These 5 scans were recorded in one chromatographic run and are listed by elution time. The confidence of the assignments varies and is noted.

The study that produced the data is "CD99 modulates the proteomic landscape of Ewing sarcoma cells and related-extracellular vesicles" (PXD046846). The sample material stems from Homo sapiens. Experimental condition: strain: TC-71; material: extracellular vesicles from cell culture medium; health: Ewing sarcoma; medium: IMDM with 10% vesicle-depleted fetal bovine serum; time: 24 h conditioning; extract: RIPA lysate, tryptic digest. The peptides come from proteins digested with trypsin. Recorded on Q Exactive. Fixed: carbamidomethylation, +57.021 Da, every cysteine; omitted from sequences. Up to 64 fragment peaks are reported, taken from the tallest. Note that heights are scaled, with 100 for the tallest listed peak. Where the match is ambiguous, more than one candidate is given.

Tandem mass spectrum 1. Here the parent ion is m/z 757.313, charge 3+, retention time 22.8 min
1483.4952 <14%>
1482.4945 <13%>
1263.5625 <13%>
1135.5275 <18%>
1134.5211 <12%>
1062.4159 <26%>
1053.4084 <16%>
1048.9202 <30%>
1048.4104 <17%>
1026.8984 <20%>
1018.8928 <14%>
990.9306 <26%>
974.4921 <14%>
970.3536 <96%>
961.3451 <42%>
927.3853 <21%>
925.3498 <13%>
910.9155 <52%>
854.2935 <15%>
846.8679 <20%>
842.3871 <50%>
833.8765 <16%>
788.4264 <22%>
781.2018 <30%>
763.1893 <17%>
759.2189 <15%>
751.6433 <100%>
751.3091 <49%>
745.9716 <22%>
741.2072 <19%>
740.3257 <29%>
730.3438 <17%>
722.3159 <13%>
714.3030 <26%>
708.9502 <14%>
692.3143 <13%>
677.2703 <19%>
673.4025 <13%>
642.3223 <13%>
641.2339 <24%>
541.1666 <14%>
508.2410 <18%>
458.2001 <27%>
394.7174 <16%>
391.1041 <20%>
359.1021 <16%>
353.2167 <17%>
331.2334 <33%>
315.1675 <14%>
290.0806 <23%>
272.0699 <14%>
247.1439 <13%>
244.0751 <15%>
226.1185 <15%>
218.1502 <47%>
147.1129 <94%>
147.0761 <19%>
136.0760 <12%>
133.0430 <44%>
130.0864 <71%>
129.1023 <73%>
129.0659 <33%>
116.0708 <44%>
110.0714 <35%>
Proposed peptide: ECCHGDLLECADDRADLAK and a sodium ion in place of a proton (+21.982 Da), position not fixed by the fragments
Confidence: 90%
Annotation:
110.0714,H immonium
129.1023,y1-H2O
130.0864,y1-NH3
133.0430,C(cam) immonium
147.1129,y1
218.1502,y2
272.0699,b2-H2O
290.0806,b2
331.2334,y3
391.1041,b6(2+)
394.7174,y7(2+)
458.2001,internal ADDR
673.4025,y6
714.3030,y18(3+)
751.3091,precursor-H2O(3+)
751.6433,precursor-NH3(3+)
763.1893,b6-H2O
781.2018,b6
788.4264,y7
833.8765,y15-NH3(2+)
842.3871,y15(2+)
910.9155,y16(2+)
961.3451,b16-H2O(2+)
970.3536,b16(2+)
974.4921,y9
990.9306,y17(2+)
1026.8984,b17(2+)
1053.4084,b18-H2O(2+)
1062.4159,b18(2+)
1134.5211,y10
1263.5625,y11
1482.4945,b12
1483.4952,b12 13C

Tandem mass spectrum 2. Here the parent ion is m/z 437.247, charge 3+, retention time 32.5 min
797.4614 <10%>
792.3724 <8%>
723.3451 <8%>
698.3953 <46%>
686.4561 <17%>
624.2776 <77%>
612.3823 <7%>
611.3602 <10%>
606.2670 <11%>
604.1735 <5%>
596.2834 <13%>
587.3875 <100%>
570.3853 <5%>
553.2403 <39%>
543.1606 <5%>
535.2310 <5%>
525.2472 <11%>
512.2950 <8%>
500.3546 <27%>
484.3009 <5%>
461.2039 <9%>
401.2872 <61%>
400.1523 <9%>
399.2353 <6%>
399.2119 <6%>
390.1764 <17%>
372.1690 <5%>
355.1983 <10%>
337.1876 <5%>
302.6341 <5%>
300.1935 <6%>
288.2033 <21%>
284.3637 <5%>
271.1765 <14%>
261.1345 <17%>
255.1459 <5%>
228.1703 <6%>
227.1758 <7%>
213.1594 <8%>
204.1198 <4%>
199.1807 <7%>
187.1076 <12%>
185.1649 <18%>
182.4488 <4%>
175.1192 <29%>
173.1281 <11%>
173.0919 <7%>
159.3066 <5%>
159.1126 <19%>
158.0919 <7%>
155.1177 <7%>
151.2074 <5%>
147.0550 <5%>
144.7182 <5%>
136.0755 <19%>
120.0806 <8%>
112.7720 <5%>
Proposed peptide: (+26)-HPEYAVSVLLR
Confidence: 75%
Annotation:
136.0755,Y immonium
158.0919,y1-NH3
159.1126,internal VS-CO
175.1192,y1
185.1649,internal VL-CO
187.1076,internal VS
199.1807,internal LL-CO
213.1594,internal VL
227.1758,internal LL
261.1345,b2
271.1765,y2-NH3
288.2033,y2
300.1935,internal SVL
372.1690,b3-H2O
390.1764,b3
401.2872,y3
461.2039,internal PEYA
500.3546,y4
525.2472,a4
535.2310,b4-H2O
553.2403,b4
587.3875,y5
596.2834,a5
606.2670,b5-H2O
624.2776,b5
686.4561,y6
723.3451,b6
792.3724,b7-H2O

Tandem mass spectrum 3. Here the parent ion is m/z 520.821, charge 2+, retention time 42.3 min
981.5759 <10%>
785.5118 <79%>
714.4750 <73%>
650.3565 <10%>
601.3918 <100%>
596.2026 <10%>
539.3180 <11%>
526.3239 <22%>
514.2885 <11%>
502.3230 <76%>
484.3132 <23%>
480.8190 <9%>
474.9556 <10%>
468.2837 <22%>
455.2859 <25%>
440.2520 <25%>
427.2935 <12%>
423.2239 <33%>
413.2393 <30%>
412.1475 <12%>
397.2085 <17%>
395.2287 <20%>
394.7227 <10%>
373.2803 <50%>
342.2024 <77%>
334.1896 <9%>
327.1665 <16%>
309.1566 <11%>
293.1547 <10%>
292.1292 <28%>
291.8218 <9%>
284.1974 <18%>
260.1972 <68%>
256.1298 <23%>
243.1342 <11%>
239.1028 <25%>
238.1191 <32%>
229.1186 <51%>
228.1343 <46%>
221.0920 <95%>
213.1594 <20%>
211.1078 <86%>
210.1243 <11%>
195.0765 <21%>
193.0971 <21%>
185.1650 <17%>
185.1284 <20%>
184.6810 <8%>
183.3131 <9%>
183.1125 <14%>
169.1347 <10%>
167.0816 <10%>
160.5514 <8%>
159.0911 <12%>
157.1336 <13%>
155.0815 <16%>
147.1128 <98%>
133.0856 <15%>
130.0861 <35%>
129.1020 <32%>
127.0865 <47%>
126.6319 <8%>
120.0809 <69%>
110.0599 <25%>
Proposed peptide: (+26)-QTALVELLK
Confidence: 90%
Annotation:
127.0865,a1
129.1020,y1-H2O
130.0861,y1-NH3
147.1128,y1
155.0815,b1
157.1336,internal AL-CO
185.1284,internal AL
185.1650,internal LV-CO
211.1078,internal VE-H2O
213.1594,internal LV
228.1343,a2
229.1186,internal VE
238.1191,b2-H2O
239.1028,b2-NH3
243.1342,internal EL
256.1298,b2
260.1972,y2
284.1974,internal ALV
309.1566,b3-H2O
327.1665,b3
342.2024,internal LVE
373.2803,y3
413.2393,internal ALVE
423.2239,b4-NH3
440.2520,b4
455.2859,internal LVEL
484.3132,y4-H2O
502.3230,y4
539.3180,b5
601.3918,y5
650.3565,b6-H2O
714.4750,y6
785.5118,y7

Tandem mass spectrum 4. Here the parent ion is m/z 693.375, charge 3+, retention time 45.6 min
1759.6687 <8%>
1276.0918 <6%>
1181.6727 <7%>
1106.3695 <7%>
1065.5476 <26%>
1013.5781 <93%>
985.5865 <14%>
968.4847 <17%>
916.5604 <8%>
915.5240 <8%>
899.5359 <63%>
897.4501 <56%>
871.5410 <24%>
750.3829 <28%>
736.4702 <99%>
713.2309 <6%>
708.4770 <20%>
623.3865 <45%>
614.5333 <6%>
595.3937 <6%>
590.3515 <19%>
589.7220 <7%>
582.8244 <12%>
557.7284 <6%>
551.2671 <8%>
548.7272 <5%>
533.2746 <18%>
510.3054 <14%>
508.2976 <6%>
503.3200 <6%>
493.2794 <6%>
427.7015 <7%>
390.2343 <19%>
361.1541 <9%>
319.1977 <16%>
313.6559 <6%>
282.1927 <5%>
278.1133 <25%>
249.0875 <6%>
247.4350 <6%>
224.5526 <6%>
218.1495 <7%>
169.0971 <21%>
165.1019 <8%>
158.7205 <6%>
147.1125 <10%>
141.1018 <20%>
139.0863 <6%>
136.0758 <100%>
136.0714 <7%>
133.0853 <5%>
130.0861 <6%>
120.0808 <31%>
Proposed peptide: (+26)-VRVELLYNPAFCSLATAK
Confidence: 85%
Annotation:
120.0808,F immonium
130.0861,y1-NH3
133.0853,b2-NH3(2+)
136.0758,Y immonium
141.1018,internal PA-CO
147.1125,y1
169.0971,internal PA
218.1495,y2
278.1133,internal YN
282.1927,b2
319.1977,y3
361.1541,internal CSL
390.2343,y4
493.2794,b4-NH3
503.3200,y5
510.3054,b4
533.2746,y10(2+)
582.8244,b10-NH3(2+)
590.3515,y6
595.3937,a5
623.3865,b5
708.4770,a6
736.4702,b6
750.3829,y7
871.5410,a7
897.4501,y8
899.5359,b7
968.4847,y9
985.5865,a8
1013.5781,b8
1065.5476,y10
1181.6727,b10

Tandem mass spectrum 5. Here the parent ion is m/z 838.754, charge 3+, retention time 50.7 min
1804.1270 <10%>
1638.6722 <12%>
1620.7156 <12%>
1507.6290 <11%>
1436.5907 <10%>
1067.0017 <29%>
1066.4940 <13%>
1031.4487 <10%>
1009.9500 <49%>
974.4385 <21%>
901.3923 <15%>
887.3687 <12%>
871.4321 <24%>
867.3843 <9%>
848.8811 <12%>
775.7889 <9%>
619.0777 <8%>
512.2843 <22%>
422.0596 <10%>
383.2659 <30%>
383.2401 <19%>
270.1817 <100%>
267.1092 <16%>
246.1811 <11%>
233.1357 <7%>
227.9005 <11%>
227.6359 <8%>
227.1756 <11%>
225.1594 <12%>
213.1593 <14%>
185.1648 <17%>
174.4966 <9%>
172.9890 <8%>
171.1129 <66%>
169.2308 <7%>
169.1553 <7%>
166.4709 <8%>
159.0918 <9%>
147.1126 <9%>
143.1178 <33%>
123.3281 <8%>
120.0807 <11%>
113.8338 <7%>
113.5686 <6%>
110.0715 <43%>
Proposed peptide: unknown